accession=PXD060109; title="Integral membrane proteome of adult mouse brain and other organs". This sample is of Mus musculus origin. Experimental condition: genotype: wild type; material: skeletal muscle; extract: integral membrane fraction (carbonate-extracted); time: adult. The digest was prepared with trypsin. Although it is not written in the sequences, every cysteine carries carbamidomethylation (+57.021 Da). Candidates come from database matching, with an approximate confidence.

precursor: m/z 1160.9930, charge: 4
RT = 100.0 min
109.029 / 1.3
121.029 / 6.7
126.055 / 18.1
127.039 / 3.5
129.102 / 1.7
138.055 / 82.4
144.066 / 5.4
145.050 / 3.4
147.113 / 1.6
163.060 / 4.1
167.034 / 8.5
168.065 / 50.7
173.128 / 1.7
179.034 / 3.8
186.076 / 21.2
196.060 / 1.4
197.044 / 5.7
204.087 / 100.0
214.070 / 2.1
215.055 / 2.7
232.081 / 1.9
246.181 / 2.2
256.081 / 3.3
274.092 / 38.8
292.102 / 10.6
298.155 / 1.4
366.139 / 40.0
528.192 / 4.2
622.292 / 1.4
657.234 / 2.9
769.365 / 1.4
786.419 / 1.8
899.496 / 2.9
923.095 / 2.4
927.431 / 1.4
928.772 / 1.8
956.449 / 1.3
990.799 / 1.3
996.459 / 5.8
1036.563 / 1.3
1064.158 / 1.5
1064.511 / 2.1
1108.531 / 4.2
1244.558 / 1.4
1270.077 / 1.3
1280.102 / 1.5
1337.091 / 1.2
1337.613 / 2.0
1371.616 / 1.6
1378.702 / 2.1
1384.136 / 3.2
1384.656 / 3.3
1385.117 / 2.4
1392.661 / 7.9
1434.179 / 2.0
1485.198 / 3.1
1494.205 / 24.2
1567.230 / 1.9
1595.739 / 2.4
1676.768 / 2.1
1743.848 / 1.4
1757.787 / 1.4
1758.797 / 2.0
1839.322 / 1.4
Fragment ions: 147.113 (y1 +K), 246.181 (y2 +V), 622.292 (y5 +TCD), 769.365 (y6 +F), 927.431 (y8 +GT), 786.419 (b7), 899.496 (b8 +I), 1036.563 (b9 +H), 1378.702 (b12 +NLD), 1743.848 (b15 +YSD), 1270.077 (b22^2), 129.102 (y1-H2O), 298.155 (b2-NH3), 138.055 (HexNAc fragment oxonium), 144.066 (HexNAc fragment oxonium), 168.065 (HexNAc-2H2O oxonium), 186.076 (HexNAc-H2O oxonium), 204.087 (HexNAc oxonium), 274.092 (NeuAc-H2O oxonium), 292.102 (NeuAc oxonium), 366.139 (HexHexNAc oxonium), 528.192 (Hex2HexNAc oxonium), 657.234 (HexHexNAcNeuAc oxonium), 928.772 (Y0^3), 996.459 (Y1^3), 1064.158 (Y2^3), 1392.661 (Y0^2), 1494.205 (Y1^2), 1567.230 (Y1+Fuc^2), 1595.739 (Y2^2), 1676.768 (Y3^2), 1757.787 (Y4^2)
Match: WKDGSIVIHNLDYSDN[Glycan:HexNAc3Hex5Fuc1NeuAc1]GTFTCDVK
Chance of being right: 90%
Modified residues: an N-glycan of composition HexNAc3Hex5Fuc1NeuAc1 on N16 | Chemical formula: C193H298N36O93S | Theoretical neutral mass: 4639.9417 Da | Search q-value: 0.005 | Source protein: Myelin protein P0 (Mpz, P27573) | Protein positions: 107-130 | Precursor neutral mass: 4639.943 Da